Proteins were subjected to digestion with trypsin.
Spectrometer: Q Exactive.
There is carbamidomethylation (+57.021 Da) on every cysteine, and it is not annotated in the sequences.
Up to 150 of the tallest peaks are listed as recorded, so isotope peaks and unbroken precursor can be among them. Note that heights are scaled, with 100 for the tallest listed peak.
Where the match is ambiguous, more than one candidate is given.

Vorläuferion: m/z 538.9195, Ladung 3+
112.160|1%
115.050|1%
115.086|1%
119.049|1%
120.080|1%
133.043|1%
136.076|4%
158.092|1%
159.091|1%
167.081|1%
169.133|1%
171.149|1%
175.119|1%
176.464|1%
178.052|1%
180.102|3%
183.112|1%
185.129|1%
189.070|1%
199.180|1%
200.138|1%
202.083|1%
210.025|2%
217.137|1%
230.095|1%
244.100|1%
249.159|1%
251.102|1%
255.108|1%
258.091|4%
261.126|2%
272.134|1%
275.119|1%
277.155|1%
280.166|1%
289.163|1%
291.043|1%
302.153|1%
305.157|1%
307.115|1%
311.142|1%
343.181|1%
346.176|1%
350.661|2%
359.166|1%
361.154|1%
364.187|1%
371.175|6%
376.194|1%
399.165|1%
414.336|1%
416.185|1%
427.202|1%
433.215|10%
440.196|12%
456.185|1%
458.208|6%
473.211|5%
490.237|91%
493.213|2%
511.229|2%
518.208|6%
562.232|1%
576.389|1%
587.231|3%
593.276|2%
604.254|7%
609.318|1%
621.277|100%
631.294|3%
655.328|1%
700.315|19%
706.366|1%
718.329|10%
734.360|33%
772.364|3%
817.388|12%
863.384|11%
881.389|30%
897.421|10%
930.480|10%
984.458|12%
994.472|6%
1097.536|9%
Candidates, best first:
1. LM[Oxidation]PCLSYLMGGSNR (almost certain, 99%)
Chemical formula: C67H111N19O21S3; Intensity explained: 90%; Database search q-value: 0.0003; Precursor neutral mass: 1613.737 Da
Peak assignments: 115.050 is int(GG) | 133.043 is immonium C(cam) | 136.076 is immonium Y | 158.092 is y1-NH3 | 175.119 is y1 | 189.070 is int(MG) | 202.083 is int(SN) | 230.095 is int(PC-CO) | 249.159 is int(YL-CO) | 251.102 is int(SY) | 258.091 is int(PC) | 261.126 is b2 | 272.134 is y2-NH3 | 277.155 is int(YL) | 289.163 is y2 | 302.153 is int(LMG) | 311.142 is y6²⁺ | 346.176 is int(LSY-H2O) | 359.166 is y3-NH3 | 361.154 is int(CLS) | 364.187 is int(LSY) | 371.175 is int(PCL) | 376.194 is y3 | 416.185 is y4-NH3 | 433.215 is y4 | 458.208 is int(PCLS) | 473.211 is y5-NH3 | 490.237 is y5 | 518.208 is b4 | 604.254 is y6-NH3 | 621.277 is y6 | 631.294 is b5 | 700.315 is b6-H2O | 718.329 is b6 | 734.360 is y7 | 817.388 is b7-CH4SO | 863.384 is b7-H2O | 881.389 is b7 | 897.421 is y8 | 930.480 is b8-CH4SO | 984.458 is y9 | 994.472 is b8 | 1097.536 is y10